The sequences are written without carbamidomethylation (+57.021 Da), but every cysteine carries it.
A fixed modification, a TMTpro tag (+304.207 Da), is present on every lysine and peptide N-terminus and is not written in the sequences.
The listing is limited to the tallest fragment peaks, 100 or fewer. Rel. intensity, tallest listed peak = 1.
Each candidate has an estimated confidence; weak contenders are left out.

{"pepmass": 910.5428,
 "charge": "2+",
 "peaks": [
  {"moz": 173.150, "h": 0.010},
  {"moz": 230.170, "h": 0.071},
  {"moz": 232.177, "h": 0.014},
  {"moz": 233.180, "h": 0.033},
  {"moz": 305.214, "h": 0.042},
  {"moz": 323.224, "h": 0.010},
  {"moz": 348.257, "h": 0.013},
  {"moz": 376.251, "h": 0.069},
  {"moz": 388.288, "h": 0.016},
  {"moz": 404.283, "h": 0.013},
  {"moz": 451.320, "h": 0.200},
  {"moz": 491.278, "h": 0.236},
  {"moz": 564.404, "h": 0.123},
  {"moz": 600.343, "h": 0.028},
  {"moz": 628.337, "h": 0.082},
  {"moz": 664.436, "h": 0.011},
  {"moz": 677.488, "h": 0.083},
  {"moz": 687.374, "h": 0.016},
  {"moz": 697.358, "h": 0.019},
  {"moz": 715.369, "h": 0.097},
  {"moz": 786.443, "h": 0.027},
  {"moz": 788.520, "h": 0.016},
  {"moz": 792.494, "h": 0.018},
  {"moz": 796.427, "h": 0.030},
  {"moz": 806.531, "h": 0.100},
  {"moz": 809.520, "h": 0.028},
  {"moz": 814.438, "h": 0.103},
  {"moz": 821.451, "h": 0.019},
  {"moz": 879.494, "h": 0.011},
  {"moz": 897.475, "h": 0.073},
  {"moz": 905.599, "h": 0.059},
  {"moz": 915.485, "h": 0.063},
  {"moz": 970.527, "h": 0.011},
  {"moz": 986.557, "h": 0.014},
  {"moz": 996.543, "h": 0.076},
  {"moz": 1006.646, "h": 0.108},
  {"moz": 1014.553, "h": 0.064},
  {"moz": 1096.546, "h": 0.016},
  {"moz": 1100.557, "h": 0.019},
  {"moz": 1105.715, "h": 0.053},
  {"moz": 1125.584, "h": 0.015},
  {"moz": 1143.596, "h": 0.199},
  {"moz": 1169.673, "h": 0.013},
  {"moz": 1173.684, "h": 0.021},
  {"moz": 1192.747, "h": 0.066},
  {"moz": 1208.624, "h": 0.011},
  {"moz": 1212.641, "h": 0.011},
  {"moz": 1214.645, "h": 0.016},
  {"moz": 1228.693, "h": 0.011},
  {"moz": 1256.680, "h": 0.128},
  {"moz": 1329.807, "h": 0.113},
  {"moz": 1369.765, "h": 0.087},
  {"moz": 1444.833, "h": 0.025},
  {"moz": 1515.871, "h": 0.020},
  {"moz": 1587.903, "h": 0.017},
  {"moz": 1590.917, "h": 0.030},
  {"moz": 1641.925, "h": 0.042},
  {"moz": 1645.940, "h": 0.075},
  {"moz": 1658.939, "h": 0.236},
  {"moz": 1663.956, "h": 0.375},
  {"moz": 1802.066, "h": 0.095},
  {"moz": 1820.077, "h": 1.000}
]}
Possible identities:
* ADHSVTVEILK	0.99
Molecular formula: C69[13C]14H140N16[15N]4O24
Bond coverage: 10 of 10
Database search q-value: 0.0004
Organism: Python bivittatus
Observed mass: 1819.071 Da
Order not fixed by the main ion series: none
Fragment assignments: parent+ = 1820.077; b2+ = 491.278; y1+ = 451.320; b8+ = 1143.596; b9+ = 1256.680; y2+ = 564.404; y9+ = 1329.807; y6+ = 1006.646; b5+ = 814.438; y4+ = 806.531; b4+ = 715.369; b10+ = 1369.765; y3+ = 677.488; b3+ = 628.337; b7-H2O+ = 996.543; b6-H2O+ = 897.475; b1+ = 376.251; y8+ = 1192.747; b7+ = 1014.553; b6+ = 915.485; y5+ = 905.599; y7+ = 1105.715; cleaved tag = 305.214; b5-H2O+ = 796.427; a3+ = 600.343; a5+ = 786.443; y10+ = 1444.833; b4-H2O+ = 697.358; a4+ = 687.374; y4-H2O+ = 788.520; b8-H2O+ = 1125.584; a7+ = 986.557; a1+ = 348.257; a9+ = 1228.693

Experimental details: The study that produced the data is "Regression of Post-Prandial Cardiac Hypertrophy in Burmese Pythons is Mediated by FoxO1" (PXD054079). The origin of the sample is Python bivittatus. The sample: material: heart ventricle tissue; mixed: pooled feeding timepoints (TMT multiplex). Protein digestion was performed with trypsin. The data come from Q Exactive HF-X. The peak lists were processed by MaxQuant, which moves fragments of known charge to their 1+ m/z.